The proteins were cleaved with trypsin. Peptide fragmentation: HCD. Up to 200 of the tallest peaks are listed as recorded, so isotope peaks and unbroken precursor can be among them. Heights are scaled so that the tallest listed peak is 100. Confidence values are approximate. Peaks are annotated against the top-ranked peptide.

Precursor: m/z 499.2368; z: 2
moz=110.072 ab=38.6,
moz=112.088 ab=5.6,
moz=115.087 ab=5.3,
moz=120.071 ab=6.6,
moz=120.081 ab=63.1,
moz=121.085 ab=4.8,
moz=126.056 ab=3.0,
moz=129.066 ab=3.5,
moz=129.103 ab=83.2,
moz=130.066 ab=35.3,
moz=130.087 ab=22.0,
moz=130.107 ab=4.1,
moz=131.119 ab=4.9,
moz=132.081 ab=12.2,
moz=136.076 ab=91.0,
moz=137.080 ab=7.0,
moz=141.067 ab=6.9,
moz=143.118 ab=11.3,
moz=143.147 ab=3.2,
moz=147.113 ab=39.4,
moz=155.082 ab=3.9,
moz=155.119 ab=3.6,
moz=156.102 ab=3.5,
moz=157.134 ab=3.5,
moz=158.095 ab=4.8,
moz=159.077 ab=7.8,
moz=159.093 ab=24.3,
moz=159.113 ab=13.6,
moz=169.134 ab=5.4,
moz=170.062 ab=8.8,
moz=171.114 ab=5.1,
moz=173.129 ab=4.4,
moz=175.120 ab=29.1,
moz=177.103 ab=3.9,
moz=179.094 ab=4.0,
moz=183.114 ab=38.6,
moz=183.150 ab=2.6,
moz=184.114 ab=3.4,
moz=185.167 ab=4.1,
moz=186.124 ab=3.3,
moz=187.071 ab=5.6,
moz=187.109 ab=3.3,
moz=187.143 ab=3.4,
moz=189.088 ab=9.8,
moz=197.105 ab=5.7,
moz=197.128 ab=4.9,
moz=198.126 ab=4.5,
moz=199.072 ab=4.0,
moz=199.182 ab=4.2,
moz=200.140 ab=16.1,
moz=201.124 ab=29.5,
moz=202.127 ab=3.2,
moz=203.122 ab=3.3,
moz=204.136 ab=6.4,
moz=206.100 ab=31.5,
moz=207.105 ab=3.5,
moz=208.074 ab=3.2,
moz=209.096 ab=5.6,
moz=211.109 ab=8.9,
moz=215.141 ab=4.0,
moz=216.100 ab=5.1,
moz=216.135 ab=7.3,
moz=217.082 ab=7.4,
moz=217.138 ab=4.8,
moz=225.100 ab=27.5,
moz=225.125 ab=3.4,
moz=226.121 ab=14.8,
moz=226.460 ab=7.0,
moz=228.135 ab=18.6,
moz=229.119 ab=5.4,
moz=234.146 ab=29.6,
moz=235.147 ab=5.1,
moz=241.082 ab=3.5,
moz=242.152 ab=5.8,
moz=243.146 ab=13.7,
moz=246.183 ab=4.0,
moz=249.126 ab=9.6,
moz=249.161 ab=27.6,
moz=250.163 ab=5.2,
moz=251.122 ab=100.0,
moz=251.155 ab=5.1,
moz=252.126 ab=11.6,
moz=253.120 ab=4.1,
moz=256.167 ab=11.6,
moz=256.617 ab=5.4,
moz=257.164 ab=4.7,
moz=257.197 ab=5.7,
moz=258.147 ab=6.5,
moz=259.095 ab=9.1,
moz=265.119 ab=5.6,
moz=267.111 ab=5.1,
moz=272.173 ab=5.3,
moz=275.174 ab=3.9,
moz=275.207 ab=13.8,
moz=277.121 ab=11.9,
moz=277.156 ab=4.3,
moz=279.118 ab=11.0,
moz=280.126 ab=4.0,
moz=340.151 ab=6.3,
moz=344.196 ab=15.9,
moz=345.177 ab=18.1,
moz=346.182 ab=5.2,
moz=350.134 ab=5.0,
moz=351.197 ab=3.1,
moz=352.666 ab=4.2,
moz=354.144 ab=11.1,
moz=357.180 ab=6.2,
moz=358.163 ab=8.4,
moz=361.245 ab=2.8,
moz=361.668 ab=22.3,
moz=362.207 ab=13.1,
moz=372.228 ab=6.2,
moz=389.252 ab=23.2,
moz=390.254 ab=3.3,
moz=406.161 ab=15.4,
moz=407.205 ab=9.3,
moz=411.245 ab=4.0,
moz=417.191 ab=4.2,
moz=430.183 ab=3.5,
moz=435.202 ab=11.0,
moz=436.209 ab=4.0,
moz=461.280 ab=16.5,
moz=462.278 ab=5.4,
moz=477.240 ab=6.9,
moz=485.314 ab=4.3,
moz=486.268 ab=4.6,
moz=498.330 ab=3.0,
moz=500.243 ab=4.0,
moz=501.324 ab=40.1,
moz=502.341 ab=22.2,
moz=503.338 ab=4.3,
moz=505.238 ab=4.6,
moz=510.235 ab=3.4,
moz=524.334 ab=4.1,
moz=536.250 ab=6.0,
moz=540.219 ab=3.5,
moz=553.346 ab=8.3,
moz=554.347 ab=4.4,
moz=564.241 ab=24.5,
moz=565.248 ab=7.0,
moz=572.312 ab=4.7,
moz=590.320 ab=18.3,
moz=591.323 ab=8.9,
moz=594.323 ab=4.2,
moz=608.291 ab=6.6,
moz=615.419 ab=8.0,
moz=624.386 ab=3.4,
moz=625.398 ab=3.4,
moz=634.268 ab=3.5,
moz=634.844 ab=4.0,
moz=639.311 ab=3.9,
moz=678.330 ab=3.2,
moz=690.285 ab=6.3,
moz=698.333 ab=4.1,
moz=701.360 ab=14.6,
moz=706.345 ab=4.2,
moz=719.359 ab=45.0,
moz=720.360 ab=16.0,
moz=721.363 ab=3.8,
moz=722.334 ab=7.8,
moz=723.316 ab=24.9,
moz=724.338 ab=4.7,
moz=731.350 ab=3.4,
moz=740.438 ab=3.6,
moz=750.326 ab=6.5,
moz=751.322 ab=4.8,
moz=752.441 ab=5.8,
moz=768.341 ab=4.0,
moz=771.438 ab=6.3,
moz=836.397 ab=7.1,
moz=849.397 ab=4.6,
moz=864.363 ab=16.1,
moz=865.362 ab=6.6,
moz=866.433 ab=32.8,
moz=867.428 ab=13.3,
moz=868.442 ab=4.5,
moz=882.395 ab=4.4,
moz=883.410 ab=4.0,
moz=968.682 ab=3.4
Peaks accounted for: y1 = 147.113, y2 = 234.146, y3 = 362.207, y4 = 461.280, y5 = 590.320, y6 = 719.359, y7 = 866.433, b2 = 279.118, y1-H2O = 129.103, y1-NH3 = 130.087, y2-H2O = 216.135, y3-H2O = 344.196, y3-NH3 = 345.177, y5-H2O = 572.312, y6-H2O = 701.360, y7-NH3 = 849.397, a2 = 251.122, internal EEV-H2O = 340.151, internal EVQ = 357.180, internal EEV = 358.163, internal FEE = 406.161, imm F = 120.081, imm F+i = 121.085, y1-H2O+i = 130.107, y2+i = 235.147, a2+i = 252.126, y3-NH3+i = 346.182, y4+i = 462.278, y5+i = 591.323, y6+i = 720.360, y6+2i = 721.363
Potential peptides:
1. MFEEVQSK [99%]
Matched intensity: 33%
Backbone bonds with an ion: 7 of 7
Stretches of unproven order: none